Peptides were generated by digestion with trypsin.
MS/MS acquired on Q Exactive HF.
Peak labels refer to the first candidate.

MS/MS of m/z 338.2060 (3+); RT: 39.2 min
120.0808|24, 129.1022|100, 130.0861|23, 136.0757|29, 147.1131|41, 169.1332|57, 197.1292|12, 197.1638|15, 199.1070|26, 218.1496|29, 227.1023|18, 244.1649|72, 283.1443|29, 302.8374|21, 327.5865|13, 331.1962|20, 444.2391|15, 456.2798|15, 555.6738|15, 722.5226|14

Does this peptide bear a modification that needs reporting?
Negative.

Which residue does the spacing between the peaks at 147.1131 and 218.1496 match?
A difference of 71.0365 is observed; it matches alanine (A), residue mass 71.0371.

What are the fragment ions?
y(1)-H2O (129.1022) | y(1)-NH3 (130.0861) | y(1) (147.1131) | y(2) (218.1496) | y(4) (444.2391) | b(4) (456.2798)

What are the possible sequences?
KIVDIPEAK
Reliability: 0.99

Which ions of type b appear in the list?
b4.